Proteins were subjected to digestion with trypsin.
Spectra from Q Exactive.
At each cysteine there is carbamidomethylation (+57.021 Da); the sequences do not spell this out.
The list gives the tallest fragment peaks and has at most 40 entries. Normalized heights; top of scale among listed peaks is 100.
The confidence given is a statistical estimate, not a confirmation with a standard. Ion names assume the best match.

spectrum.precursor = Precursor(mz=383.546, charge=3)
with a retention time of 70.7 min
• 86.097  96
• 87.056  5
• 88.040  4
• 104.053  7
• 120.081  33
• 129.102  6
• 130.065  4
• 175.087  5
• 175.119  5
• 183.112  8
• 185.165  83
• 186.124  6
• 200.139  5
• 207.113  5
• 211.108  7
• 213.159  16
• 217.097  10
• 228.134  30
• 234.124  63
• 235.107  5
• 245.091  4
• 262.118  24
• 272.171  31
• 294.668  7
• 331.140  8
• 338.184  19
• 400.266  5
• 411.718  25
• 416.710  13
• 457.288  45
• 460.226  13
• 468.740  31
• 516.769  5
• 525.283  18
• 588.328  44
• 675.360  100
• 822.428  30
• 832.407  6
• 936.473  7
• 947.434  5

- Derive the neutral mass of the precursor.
  A neutral mass of 1147.616 Da follows from (m/z − 1.00728) × 3.

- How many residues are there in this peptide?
  A total of 10 residues.

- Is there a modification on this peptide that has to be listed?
  No modifications to list.

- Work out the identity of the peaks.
  175.12: y1 +R; 272.17: y2 +P; 400.27: y3 +K; 457.29: y4 +G; 588.33: y5 +M; 294.67: y5^2; 675.36: y6 +S; 338.18: y6^2; 822.43: y7 +F; 411.72: y7^2; 936.47: y8 +N; 468.74: y8^2; 525.28: y9^2 +L; 213.16: b2 +VL; 460.23: y8-NH3^2; 516.77: y9-NH3^2; 185.17: a2; 186.12: GK internal; 200.14: LN-CO internal; 207.11: FS-CO internal; 217.10: FS-H2O internal; 228.13: LN internal; 234.12: NF-CO internal; 235.11: FS internal; 262.12: NF internal; 86.10: immonium L/I; 87.06: immonium N; 104.05: immonium M; 120.08: immonium F

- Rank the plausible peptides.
  VLNFSMGKPR
Chance of being right: 99%

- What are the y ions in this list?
  y1, y2, y3, y4, y5, y6, y7, y8 and y9.

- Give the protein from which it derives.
  NAD(P)H-quinone oxidoreductase subunit M, chloroplastic (ndhM, Q2V2S7), residues 188 to 197; it is shared, with other genes numbering 1.

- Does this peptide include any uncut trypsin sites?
  Missed cleavages: none.